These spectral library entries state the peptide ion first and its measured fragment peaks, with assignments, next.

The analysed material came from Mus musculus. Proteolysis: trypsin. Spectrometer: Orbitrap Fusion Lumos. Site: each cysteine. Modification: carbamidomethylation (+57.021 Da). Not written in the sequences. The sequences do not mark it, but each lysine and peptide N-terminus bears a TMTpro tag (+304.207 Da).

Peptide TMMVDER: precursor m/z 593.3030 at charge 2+
    102.055=3 "Imm-E"
    104.053=4 "Imm-M"
    110.072=7
    112.087=4 "Imm-R-NH3"
    115.087=2
    116.071=6
    145.098=2
    149.045=3
    154.062=3
    157.110=1 "y1-H2O"
    158.093=6 "y1-NH3"
    167.056=2
    172.072=2
    175.120=41 "y1"
    217.083=2 "int(DE-CO)"
    221.085=5
    226.119=2
    227.104=2
    230.170=6
    233.097=1
    239.096=3
    245.077=2 "int(DE)"
    252.099=2
    263.089=3 "int(MM)"
    269.126=5
    281.053=2
    285.011=15
    286.153=5 "y2-H2O"
    287.136=8 "y2-NH3"
    299.063=6
    304.163=100 "y2"
    305.216=4 "whole tag"
    323.225=2
    344.978=1
    346.144=2 "int(MVD)"
    355.071=12
    384.155=1
    402.163=3 "y3-NH3"
    406.263=8 "b1"
    418.995=3
    419.192=3 "y3"
    437.231=2
    518.266=2 "y4"
    537.305=14 "b2"
    640.355=3 "a3"
    649.303=3 "y5"
    668.345=14 "b3"
    727.321=1
    767.411=4 "b4"
    780.345=3 "y6"
    882.442=12 "b5"
    938.409=2
    956.419=3
    986.451=2
    1007.437=2
    1011.467=3
    1012.463=5
    1013.459=9
    1014.438=3
    1024.459=14
    1029.472=23
    1030.476=41
    1057.478=1
    1058.464=2
Confidence in the match: near certain

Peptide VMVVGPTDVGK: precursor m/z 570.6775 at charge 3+
    101.071=13
    110.072=40
    119.935=9
    120.082=23
    136.076=23
    136.396=10
    155.082=14
    175.120=25
    187.109=24
    187.683=9
    199.109=10
    209.093=14
    215.715=9
    230.171=26
    294.186=8
    296.124=13 "int(PTD-H2O)"
    305.217=36 "whole tag"
    314.137=13 "int(PTD)"
    323.229=17
    324.122=14
    353.147=12
    395.195=49
    404.285=33 "b1"
    423.189=19
    451.322=41 "y1"
    480.210=27
    508.343=72 "y2"
    534.320=11
    535.325=65 "b2"
    548.376=100
    606.396=18 "a3"
    607.408=13 "y3"
    633.398=11
    634.397=77 "b3"
    722.443=16 "y4"
    733.468=23 "b4"
    790.488=20 "b5"
    984.556=11
    985.535=18
    987.527=10
    1109.399=11
    1159.932=12
    1271.226=11
Confidence in the match: near certain

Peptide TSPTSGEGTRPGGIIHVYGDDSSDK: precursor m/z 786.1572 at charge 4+
    110.072=100 "Imm-H"
    136.077=8 "Imm-Y"
    166.061=2
    209.141=5
    230.172=8
    235.144=2
    305.216=5 "whole tag"
    350.236=2
    388.293=2
    406.264=6 "b1"
    451.150=2 "int(YGDD)"
    451.322=17 "y1"
    493.297=6 "b2"
    566.352=6 "y2"
    593.302=3
    603.677=2
    609.013=2
    618.335=7 "b16^3+"
    639.835=3 "b10^2+"
    651.691=2
    653.381=9 "y3"
    657.343=2
    691.404=2 "b4"
    722.401=3 "y4-H2O"
    736.881=2
    740.414=12 "y4"
    744.880=2
    745.387=13 "b13^2+"
    778.423=2 "b5"
    787.931=25
    792.917=2 "b14-H2O^2+"
    794.433=2
    801.431=6
    801.752=3
    801.927=57 "b14^2+"
    835.464=3
    835.950=2
    836.448=3
    844.474=34
    849.453=3
    855.438=8 "y5"
    857.983=3
    858.470=84 "b15^2+"
    905.020=2
    912.997=3
    927.000=9 "b16^2+"
    927.501=12 "b16^2+ isotope"
    964.493=3 "b7"
    970.477=4 "y6"
    976.544=3 "b17^2+"
    996.514=2
    996.836=3
    1027.493=13 "y7"
    1035.439=2
    1190.556=15 "y8"
    1202.083=2
    1289.633=2 "y9"
    1416.724=2
    1447.760=2
    1531.840=2
    1532.825=2
    1533.848=4
    1560.804=3
    1748.848=2
Confidence in the match: near certain

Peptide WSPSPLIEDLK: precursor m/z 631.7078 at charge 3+
    101.055=20
    120.081=18
    138.555=16
    183.151=20 "int(PL-CO)"
    211.143=21 "int(PL)"
    230.172=19
    305.214=18 "whole tag"
    407.563=17
    451.323=100 "y1"
    491.295=35 "b1"
    564.408=31 "y2"
    578.327=55 "b2"
    587.825=25
    661.859=23
    744.400=87 "b4-H2O"
    762.414=90 "b4"
    808.467=22
    972.551=34 "b6"
Confidence in the match: near certain